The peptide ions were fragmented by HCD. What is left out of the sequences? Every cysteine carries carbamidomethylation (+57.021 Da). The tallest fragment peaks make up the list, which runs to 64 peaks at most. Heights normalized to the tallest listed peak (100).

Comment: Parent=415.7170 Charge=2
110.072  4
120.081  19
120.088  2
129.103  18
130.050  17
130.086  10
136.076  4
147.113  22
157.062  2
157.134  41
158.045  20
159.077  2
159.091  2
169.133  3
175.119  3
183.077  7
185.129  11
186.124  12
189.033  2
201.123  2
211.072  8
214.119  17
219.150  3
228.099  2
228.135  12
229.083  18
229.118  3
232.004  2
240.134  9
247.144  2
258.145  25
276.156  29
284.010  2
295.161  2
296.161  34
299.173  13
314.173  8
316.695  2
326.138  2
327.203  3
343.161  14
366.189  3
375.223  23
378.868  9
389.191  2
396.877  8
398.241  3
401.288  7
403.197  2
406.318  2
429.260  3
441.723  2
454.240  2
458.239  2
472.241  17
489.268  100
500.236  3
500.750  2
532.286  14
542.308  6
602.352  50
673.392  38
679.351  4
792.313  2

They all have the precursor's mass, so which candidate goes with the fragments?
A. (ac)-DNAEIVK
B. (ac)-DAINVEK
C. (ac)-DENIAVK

B; (ac)-DAINVEK.

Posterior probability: 0.99
Ion assignments:
y1: 147.113
y2: 276.156
y3: 375.223
y4: 489.268
y5: 602.352
y6: 673.392
b1: 158.045
b2: 229.083
y1-18: 129.103
y1-17: 130.086
y2-18: 258.145
y4-17: 472.241
b2-18: 211.072
a1: 130.050
a3: 314.173
int AI-28: 157.134
int AI: 185.129
int NV-28: 186.124
int VE-28: 201.123
int NV: 214.119
int IN: 228.135
int VE: 229.118
int AIN: 299.173
int INV: 327.203
int NVE: 343.161
int AINV: 398.241